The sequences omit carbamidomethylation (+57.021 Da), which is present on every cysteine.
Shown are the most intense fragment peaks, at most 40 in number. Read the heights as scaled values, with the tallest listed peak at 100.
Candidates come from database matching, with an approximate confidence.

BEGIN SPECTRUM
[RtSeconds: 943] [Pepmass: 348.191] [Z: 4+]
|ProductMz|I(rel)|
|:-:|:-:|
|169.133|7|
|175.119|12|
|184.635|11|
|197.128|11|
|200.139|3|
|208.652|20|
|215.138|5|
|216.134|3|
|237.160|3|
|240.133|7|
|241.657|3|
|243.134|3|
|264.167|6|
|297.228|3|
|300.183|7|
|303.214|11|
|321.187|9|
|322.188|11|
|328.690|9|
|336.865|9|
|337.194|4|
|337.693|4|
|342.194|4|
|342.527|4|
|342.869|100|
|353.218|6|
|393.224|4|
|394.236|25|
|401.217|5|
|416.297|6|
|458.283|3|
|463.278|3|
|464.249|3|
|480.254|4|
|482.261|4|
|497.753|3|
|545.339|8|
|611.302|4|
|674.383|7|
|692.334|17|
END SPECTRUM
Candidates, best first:
* AKPVSSKPDSAFR, probability 0.90
Modified residues: none
Molecular formula: C61H100N18O19
Explained intensity: 14%
Cleavages seen: 7 of 12
Residues the ladder does not order: A1-K2, P3-V4, S5-K7, P8-D9
Assignments: y6 at 692.334, y1 at 175.119, y2 at 322.188, y3 at 393.224, y4 at 480.254, b2 at 200.139, y9^2+ at 497.753

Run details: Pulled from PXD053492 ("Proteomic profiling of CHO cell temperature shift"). The sample originates from Cricetulus griseus. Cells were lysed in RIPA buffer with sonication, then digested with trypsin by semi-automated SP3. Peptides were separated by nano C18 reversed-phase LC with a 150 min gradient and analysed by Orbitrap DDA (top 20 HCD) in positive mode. The sample: strain: CHO-K1 (monoclonal antibody producing); material: cells; medium: SFM-II; treatment: 37 °C (no shift). The protease here was trypsin. Instrument: Orbitrap Eclipse (fragmentation by HCD).